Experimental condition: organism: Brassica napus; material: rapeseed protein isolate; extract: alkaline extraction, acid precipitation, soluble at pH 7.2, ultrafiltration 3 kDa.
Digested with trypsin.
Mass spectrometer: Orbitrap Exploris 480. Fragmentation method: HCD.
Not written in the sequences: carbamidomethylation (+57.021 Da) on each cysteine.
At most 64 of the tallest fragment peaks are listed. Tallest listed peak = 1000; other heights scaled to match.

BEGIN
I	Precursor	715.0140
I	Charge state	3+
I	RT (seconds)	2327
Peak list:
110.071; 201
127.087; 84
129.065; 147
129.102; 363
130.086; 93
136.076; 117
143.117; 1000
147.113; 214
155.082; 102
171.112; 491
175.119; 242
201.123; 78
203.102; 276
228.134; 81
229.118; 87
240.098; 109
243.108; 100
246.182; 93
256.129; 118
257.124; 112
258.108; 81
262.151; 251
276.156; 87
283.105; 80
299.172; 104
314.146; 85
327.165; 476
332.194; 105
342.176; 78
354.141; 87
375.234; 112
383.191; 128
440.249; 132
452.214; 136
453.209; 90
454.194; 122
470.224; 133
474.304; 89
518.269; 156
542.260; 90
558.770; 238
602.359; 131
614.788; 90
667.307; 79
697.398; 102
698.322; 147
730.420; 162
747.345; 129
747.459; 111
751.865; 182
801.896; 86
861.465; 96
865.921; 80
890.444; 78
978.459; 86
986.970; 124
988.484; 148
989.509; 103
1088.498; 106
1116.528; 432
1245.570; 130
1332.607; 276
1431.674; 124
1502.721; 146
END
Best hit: AVENGAVAVSEPEDKEWGQK - 0.99
Modifications: none | Molecular formula: C92H143N25O34 | Bond coverage: 11 of 19 | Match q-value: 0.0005 | Precursor neutral mass: 2142.020 Da | Residues whose order the peaks leave open: A1-V2, E3-A6, P12-E13, D14-E16, G18-Q19
Ions assigned: 129.065 int GA, 129.102 y1-H2O+, 130.086 y1-NH3+, 143.117 a2+, 147.113 y1+, 171.112 b2+, 201.123 int VE-CO, 228.134 int GAV, 229.118 int VE, 243.108 int NGA, 299.172 int GAVA, 332.194 y3+, 342.176 int NGAV, 453.209 b5-H2O+, 454.194 b5-NH3+, 470.224 int PEDK, 518.269 y4+, 542.260 b6+, 558.770 y9++, 614.788 y10-NH3++, 751.865 y13++, 890.444 y7+, 978.459 y18-NH3++, 986.970 y18++, 1116.528 y9+, 1245.570 y10+, 1332.607 y11+, 1431.674 y12+, 1502.721 y13+